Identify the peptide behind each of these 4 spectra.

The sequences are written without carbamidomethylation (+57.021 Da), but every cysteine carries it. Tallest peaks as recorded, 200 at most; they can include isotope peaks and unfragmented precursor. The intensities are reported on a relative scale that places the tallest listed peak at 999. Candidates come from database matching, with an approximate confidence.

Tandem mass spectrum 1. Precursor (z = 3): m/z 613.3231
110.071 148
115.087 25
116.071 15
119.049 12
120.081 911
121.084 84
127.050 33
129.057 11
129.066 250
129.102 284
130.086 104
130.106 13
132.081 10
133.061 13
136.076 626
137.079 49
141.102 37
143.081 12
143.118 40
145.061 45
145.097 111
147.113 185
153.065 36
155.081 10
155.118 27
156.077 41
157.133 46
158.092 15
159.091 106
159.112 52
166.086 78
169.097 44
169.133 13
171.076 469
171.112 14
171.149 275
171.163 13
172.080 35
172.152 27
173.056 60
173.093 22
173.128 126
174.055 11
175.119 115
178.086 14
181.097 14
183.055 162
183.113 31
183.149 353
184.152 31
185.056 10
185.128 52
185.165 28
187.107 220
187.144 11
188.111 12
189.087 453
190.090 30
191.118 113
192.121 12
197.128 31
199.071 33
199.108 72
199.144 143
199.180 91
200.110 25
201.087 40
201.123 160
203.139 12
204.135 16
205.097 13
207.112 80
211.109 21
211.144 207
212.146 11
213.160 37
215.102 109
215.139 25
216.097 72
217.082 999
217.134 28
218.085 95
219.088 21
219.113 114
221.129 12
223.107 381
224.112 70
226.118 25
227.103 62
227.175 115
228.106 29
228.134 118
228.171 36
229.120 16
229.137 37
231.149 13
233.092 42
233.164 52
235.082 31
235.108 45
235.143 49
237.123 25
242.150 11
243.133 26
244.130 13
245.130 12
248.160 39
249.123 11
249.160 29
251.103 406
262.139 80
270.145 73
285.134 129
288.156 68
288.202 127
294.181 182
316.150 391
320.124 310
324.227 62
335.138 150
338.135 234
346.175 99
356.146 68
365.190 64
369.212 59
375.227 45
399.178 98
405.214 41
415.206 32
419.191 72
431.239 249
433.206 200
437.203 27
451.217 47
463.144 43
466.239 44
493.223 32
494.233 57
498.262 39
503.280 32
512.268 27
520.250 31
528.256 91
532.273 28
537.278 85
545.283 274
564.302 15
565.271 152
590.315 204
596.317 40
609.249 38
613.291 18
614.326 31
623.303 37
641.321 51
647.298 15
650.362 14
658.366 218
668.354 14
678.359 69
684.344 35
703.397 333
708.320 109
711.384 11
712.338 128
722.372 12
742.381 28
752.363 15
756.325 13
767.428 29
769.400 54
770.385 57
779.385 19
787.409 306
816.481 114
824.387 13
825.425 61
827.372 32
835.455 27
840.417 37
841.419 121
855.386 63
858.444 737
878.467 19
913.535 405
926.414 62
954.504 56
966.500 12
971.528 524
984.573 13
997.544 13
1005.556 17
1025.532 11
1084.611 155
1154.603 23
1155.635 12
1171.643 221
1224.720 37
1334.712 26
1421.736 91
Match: TDVVSYSLLAEINHFK with an M+2 precursor (99%)
Matched peaks:
* 110.07 = imm. H
* 120.08 = imm. F
* 121.08 = imm. F M+1
* 129.10 = y(1)-H2O
* 130.09 = y(1)-NH3
* 130.11 = y(1)-H2O M+1
* 136.08 = imm. Y
* 137.08 = imm. Y M+1
* 147.11 = y(1)
* 157.13 = int. LA-CO
* 159.11 = int. VS-CO
* 169.10 = int. VS-H2O
* 171.15 = int. VV-CO
* 172.15 = int. VV-CO M+1
* 173.09 = int. AE-CO
* 173.13 = int. SL-CO
* 183.11 = int. SL-H2O
* 185.13 = int. LA
* 187.11 = int. VS
* 188.11 = int. VS M+1
* 189.09 = a(2)
* 190.09 = a(2) M+1
* 199.07 = b(2)-H2O
* 199.14 = int. VV
* 199.18 = int. LL-CO
* 201.09 = int. AE
* 201.12 = int. SL
* 215.10 = int. DV
* 215.14 = int. EI-CO
* 217.08 = b(2)
* 218.09 = b(2) M+1
* 219.09 = b(2) M+2
* 223.11 = int. SY-CO
* 224.11 = int. SY-CO M+1
* 227.18 = int. LL
* 228.13 = int. IN
* 229.14 = int. IN M+1
* 233.09 = int. SY-H2O
* 243.13 = int. EI
* 251.10 = int. SY
* 285.13 = int. HF
* 288.16 = a(3)
* 294.18 = y(2)
* 316.15 = b(3)
* 320.12 = int. SYS-H2O
* 338.14 = int. SYS
* 365.19 = int. INH
* 399.18 = int. NHF
* 431.24 = y(3)
* 437.20 = int. VSYS
* 451.22 = int. SYSL
* 494.23 = int. EINH
* 528.26 = y(4)-NH3
* 545.28 = y(4)
* 647.30 = b(6)-H2O
* 658.37 = y(5)
* 769.40 = y(6)-H2O
* 770.39 = y(6)-NH3
* 787.41 = y(6)
* 841.42 = y(7)-NH3
* 858.44 = y(7)
* 954.50 = y(8)-NH3
* 971.53 = y(8)
* 1084.61 = y(9)
* 1171.64 = y(10)
* 1334.71 = y(11)
* 1421.74 = y(12)

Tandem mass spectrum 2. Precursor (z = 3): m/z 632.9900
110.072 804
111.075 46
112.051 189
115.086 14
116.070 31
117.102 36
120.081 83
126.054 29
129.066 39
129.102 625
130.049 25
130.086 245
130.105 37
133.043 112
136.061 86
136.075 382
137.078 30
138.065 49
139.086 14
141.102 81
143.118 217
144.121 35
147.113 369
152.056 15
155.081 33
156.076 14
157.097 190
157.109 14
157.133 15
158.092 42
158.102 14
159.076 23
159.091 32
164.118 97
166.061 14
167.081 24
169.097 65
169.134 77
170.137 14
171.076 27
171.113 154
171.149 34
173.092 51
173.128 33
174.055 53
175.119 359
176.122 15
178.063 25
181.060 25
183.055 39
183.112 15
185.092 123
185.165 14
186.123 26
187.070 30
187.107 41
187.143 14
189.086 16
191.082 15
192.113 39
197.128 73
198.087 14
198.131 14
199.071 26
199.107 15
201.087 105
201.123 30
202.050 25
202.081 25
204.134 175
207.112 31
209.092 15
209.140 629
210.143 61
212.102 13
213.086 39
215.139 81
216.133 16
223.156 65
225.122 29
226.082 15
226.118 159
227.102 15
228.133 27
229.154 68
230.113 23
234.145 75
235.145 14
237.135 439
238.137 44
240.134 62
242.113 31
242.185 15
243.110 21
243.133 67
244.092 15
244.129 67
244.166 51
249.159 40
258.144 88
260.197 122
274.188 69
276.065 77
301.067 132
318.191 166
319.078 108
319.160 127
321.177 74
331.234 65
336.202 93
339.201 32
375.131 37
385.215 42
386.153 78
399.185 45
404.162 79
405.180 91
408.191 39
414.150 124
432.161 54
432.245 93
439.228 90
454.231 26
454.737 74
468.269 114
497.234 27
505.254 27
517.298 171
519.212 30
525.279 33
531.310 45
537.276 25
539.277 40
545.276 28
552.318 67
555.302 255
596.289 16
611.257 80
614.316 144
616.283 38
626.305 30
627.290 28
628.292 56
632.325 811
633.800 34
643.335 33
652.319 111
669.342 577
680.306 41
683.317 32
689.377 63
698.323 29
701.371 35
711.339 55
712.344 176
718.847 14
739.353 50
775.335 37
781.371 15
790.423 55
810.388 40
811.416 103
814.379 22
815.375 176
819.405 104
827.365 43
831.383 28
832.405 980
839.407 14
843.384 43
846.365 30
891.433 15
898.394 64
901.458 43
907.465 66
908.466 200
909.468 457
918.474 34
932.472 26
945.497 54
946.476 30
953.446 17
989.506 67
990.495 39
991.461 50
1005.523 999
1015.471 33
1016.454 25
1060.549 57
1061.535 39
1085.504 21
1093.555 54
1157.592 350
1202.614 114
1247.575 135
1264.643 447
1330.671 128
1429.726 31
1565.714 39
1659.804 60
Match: HVVCDKPAGLCQAEALK with an M+1 precursor (99%)
Matched peaks:
* 110.07 = imm. H
* 111.08 = imm. H M+1
* 129.10 = y(1)-H2O
* 130.09 = y(1)-NH3
* 130.11 = y(1)-H2O M+1
* 133.04 = imm. C(cam)
* 147.11 = y(1)
* 209.14 = a(2)
* 210.14 = a(2) M+1
* 226.12 = int. PAG
* 237.14 = b(2)
* 238.14 = b(2) M+1
* 242.19 = y(2)-H2O
* 260.20 = y(2)
* 318.19 = b(3)-H2O
* 321.18 = y(6)-H2O++
* 331.23 = y(3)
* 336.20 = b(3)
* 339.20 = int. PAGL
* 375.13 = int. VCD
* 404.16 = int. CDK
* 454.23 = b(8)++
* 454.74 = b(8)++ M+1
* 531.31 = y(5)
* 539.28 = b(10)++
* 611.26 = b(5)
* 627.29 = int. PAGLCQ
* 628.29 = int. PAGLCQ M+1
* 683.32 = b(12)++
* 718.85 = b(13)++
* 739.35 = b(6)
* 819.41 = y(7)
* 932.47 = y(8)
* 989.51 = y(9)
* 1060.55 = y(10)
* 1157.59 = y(11)
* 1565.71 = b(14)
* 1659.80 = y(15)

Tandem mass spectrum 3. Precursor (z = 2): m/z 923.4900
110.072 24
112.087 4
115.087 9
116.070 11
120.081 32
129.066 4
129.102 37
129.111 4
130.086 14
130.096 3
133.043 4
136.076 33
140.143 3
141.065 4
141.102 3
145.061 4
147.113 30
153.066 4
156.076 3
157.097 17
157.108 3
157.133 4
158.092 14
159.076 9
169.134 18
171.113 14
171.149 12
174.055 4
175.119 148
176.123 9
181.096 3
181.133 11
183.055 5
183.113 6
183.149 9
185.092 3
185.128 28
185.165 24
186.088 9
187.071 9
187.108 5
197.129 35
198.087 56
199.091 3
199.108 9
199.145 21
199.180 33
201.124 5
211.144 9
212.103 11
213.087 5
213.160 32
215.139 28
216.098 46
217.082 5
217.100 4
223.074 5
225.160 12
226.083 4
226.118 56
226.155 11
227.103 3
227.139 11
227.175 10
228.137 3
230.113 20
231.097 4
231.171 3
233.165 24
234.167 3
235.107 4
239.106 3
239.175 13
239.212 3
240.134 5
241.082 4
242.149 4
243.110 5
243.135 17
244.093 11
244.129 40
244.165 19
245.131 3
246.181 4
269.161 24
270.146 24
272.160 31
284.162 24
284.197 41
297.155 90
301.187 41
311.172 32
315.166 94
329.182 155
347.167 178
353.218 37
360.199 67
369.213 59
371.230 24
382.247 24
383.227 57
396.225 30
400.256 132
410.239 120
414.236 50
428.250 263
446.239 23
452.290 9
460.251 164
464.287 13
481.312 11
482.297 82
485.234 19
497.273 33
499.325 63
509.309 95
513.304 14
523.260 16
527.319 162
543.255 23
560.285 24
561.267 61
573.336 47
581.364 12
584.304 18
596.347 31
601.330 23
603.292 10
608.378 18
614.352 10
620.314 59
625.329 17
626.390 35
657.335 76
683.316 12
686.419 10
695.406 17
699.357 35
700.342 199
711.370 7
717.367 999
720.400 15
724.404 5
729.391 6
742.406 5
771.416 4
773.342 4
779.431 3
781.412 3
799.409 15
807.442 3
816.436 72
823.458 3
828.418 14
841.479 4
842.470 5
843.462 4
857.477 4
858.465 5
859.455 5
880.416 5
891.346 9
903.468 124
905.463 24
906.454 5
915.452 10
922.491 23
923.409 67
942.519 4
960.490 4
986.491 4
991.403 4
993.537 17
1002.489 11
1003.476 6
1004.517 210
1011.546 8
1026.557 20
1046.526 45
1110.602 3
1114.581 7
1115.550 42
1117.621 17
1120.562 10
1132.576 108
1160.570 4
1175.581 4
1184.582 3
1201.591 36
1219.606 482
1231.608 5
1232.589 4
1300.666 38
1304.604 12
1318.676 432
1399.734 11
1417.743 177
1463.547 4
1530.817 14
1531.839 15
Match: VGSALVVSQTSVPPYGQR with an M+1 precursor (90%)
Matched peaks:
* 112.09 = imm. R-NH3
* 129.10 = a(2)
* 136.08 = imm. Y
* 141.07 = int. SA-H2O
* 145.06 = int. GS
* 157.10 = b(2)
* 157.11 = y(1)-H2O
* 157.13 = int. AL-CO
* 158.09 = y(1)-NH3
* 159.08 = int. SA
* 169.13 = int. VP-CO
* 171.15 = int. VV-CO
* 175.12 = y(1)
* 176.12 = y(1) M+1
* 185.13 = int. AL
* 185.17 = int. LV-CO
* 186.09 = int. GQ
* 187.11 = int. VS
* 197.13 = int. VP
* 198.09 = int. SQ-H2O
* 199.09 = int. SQ-H2O M+1
* 199.15 = int. VV
* 212.10 = int. QT-H2O
* 213.16 = int. LV
* 216.10 = int. SQ
* 217.10 = int. SQ M+1
* 226.12 = b(3)-H2O
* 230.11 = int. QT
* 244.13 = b(3)
* 245.13 = b(3) M+1
* 272.16 = int. SAL
* 284.16 = int. SVP
* 284.20 = int. ALV
* 297.16 = b(4)-H2O
* 315.17 = b(4)
* 329.18 = int. GSAL
* 360.20 = y(3)
* 371.23 = int. SALV
* 400.26 = a(5)
* 410.24 = b(5)-H2O
* 414.24 = int. VVSQ
* 428.25 = b(5)
* 499.33 = a(6)
* 509.31 = b(6)-H2O
* 523.26 = y(4)
* 527.32 = b(6)
* 543.26 = int. PPYGQ
* 603.29 = y(5)-NH3
* 608.38 = b(7)-H2O
* 620.31 = y(5)
* 626.39 = b(7)
* 695.41 = b(8)-H2O
* 700.34 = y(6)-NH3
* 717.37 = y(6)
* 799.41 = y(7)-NH3
* 816.44 = y(7)
* 841.48 = b(9)
* 903.47 = y(8)
* 942.52 = b(10)
* 1004.52 = y(9)
* 1011.55 = b(11)-H2O
* 1115.55 = y(10)-NH3
* 1132.58 = y(10)
* 1201.59 = y(11)-H2O
* 1219.61 = y(11)
* 1300.67 = y(12)-H2O
* 1318.68 = y(12)
* 1399.73 = y(13)-H2O
* 1417.74 = y(13)
* 1530.82 = y(14)

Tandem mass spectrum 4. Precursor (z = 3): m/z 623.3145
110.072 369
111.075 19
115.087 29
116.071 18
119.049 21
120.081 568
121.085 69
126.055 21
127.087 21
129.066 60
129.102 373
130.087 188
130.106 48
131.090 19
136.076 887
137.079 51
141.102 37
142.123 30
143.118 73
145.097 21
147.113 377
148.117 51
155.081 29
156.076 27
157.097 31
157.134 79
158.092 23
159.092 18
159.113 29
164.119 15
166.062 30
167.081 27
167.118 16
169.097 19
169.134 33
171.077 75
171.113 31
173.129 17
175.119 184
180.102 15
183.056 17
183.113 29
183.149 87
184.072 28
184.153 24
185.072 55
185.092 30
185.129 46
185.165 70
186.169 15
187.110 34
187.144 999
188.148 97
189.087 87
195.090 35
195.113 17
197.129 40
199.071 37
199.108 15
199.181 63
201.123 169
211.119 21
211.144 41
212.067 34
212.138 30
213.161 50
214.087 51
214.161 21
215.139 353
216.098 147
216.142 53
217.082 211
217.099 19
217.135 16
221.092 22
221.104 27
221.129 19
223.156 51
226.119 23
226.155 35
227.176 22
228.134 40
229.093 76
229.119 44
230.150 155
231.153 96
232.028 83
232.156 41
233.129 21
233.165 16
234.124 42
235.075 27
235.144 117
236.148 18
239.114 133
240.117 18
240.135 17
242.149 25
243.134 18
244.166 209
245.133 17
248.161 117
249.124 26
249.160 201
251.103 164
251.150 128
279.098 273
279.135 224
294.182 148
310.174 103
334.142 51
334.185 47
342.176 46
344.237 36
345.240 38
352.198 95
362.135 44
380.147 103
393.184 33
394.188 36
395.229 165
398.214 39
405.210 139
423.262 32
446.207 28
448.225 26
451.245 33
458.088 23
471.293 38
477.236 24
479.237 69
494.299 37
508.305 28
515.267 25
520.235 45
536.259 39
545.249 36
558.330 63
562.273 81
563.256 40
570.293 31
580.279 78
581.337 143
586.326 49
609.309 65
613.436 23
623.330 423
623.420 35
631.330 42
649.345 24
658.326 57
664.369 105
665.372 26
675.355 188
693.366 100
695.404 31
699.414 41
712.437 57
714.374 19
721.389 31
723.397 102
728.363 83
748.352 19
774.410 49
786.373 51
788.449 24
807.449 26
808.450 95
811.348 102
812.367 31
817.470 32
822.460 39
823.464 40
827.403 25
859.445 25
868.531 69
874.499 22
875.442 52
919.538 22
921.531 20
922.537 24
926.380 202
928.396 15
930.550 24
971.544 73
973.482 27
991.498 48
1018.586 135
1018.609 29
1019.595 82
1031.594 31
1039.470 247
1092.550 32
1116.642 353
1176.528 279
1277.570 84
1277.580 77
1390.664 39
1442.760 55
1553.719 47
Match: NNLHTLPSNFM(ox)SVFTK with an M+2 precursor (99%)
Matched peaks:
* 110.07 = imm. H
* 111.08 = imm. H M+1
* 116.07 = y(2)-NH3++
* 120.08 = imm. F
* 121.09 = imm. F M+1
* 129.10 = y(1)-H2O
* 130.09 = y(1)-NH3
* 130.11 = y(1)-H2O M+1
* 131.09 = y(1)-NH3 M+1
* 147.11 = y(1)
* 148.12 = y(1) M+1
* 212.07 = b(2)-NH3
* 229.09 = b(2)
* 230.15 = y(2)-H2O
* 248.16 = y(2)
* 334.14 = int. M(ox)SV
* 334.19 = int. LHT-H2O
* 342.18 = b(3)
* 352.20 = int. LHT
* 395.23 = y(3)
* 446.21 = int. PSNF
* 451.25 = a(4)
* 479.24 = b(4)
* 494.30 = y(4)
* 562.27 = b(5)-H2O
* 563.26 = b(5)-NH3
* 580.28 = b(5)
* 581.34 = y(5)
* 664.37 = y(6)-CH4SO
* 665.37 = a(6)
* 675.36 = b(6)-H2O
* 693.37 = b(6)
* 728.36 = y(6)
* 859.45 = b(8)-H2O
* 875.44 = y(7)
* 973.48 = b(9)-H2O
* 991.50 = b(9)

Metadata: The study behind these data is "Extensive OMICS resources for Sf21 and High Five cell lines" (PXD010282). The study's record names Spodoptera frugiperda and Trichoplusia ni. Peptides were produced with trypsin as the protease. Fragment peaks have been charge-reduced to 1+ wherever their charge could be determined.